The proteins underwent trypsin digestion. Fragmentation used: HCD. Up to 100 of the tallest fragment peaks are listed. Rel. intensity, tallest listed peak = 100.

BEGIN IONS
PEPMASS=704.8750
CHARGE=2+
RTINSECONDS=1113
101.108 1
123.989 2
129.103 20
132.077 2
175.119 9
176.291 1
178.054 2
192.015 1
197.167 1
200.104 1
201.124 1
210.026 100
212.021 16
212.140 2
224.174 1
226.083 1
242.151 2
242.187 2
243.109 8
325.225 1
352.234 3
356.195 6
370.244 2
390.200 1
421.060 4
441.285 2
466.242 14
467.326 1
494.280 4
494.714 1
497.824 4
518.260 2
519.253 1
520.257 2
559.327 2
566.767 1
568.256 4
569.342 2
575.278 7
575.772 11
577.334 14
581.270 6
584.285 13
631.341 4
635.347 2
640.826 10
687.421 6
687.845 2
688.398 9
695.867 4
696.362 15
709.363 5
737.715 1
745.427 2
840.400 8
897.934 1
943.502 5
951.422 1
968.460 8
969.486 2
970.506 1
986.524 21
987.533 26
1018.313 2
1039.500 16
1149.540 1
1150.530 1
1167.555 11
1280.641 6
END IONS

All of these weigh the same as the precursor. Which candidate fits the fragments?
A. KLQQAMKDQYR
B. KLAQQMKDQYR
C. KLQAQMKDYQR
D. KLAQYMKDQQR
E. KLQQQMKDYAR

The answer is C. Matches among the b and y ions: 15 for A, 14 for B, 17 for C, 8 for D and 9 for E.

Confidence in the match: confident
Annotation: 101.11 is a1; 175.12 is y1; 224.17 is b2-18; 242.19 is b2; 352.23 is b3-18; 370.24 is b3; 441.29 is b4; 466.24 is y3; 520.26 is y8(2+); 569.34 is b5; 575.28 is y9-18(2+); 575.77 is y9-17(2+); 581.27 is y4; 584.29 is y9(2+); 640.83 is y10(2+); 695.87 is p-18(2+); 696.36 is p-17(2+); 709.36 is y5; 840.40 is y6; 943.50 is b8; 968.46 is y7; 1039.50 is y8; 1149.54 is y9-18; 1150.53 is y9-17; 1167.56 is y9; 1280.64 is y10